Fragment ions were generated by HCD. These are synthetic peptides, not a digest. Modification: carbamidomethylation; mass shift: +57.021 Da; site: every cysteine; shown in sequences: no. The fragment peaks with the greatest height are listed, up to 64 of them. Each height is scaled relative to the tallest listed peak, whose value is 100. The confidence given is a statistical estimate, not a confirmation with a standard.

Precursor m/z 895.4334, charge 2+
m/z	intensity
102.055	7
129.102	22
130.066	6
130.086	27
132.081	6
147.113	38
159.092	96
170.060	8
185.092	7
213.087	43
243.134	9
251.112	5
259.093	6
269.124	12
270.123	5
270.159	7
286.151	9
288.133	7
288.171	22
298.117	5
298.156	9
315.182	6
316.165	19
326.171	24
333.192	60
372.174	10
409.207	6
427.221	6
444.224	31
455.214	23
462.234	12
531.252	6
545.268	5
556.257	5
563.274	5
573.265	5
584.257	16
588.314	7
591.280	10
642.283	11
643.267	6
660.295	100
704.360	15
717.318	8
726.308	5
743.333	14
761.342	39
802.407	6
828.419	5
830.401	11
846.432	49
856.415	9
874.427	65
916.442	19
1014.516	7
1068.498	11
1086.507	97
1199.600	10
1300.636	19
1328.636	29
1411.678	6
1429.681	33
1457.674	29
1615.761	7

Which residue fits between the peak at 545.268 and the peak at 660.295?
A gap of 115.027 fits aspartate (D), residue mass 115.027.

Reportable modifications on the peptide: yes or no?
No, there is none to report.

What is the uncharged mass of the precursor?
From (m/z − 1.00728) × 2 we get 1788.852 Da.

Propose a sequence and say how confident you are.
ERSTADTLPDLEEWK
Reliability: 99%

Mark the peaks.
ion	m/z
a1	102.06
y1-H2O	129.10
y1-NH3	130.09
y1	147.11
Imm-W	159.09
internal PD-CO	185.09
internal PD	213.09
internal LE	243.13
internal EE	259.09
b2-NH3	269.12
b2	286.15
y2-H2O	315.18
y2-NH3	316.17
internal LPD	326.17
y2	333.19
internal LEE	372.17
internal DTLP	427.22
y3-H2O	444.22
internal PDLE	455.21
y3	462.23
b5	545.27
y4-H2O	573.27
internal PDLEE	584.26
y4	591.28
b6-H2O	642.28
b6-NH3	643.27
b6	660.30
y5	704.36
b7-H2O	743.33
b7	761.34
a8	846.43
b8-H2O	856.42
b8	874.43
y7	916.44
b10-H2O	1068.50
b10	1086.51
b11	1199.60
a12	1300.64
b12	1328.64
a13	1429.68
b13	1457.67

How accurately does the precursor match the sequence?
The error is -0.4 ppm, given a calculated m/z of 895.4338.